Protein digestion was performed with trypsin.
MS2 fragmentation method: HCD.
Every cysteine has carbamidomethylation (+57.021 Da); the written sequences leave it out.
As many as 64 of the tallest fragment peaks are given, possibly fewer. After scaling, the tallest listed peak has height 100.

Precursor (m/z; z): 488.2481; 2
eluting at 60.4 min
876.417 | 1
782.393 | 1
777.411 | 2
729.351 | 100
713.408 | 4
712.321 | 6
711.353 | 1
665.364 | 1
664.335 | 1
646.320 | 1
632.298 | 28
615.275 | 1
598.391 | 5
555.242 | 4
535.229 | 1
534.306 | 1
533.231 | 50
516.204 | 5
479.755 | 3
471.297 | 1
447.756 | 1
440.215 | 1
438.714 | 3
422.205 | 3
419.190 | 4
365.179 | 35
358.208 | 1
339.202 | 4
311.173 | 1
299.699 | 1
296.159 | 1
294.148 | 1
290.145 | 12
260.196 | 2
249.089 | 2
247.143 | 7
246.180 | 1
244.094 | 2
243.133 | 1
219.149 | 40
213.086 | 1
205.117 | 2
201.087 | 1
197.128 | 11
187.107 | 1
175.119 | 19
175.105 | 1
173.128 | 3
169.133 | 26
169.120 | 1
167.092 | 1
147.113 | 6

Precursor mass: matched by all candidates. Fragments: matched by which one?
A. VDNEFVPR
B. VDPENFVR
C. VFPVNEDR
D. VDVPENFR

C, i.e. VFPVNEDR. In terms of matched b and y ions, the counts are 3 for A, 5 for B, 10 for C and 3 for D.

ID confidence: almost certain, 99%
Peak assignments:
- 729.351: y6
- 533.231: y4
- 219.149: a2
- 365.179: y6^2
- 632.298: y5
- 169.133: int(PV-28)
- 175.119: y1
- 290.145: y2
- 197.128: int(PV)
- 247.143: b2
- 712.321: y6-17
- 516.204: y4-17
- 419.190: y3
- 555.242: int(PVNED)
- 438.714: y7^2
- 244.094: int(NE)
- 440.215: int(PVNE)
- 876.417: y7
- 311.173: int(PVN)
- 615.275: y5-17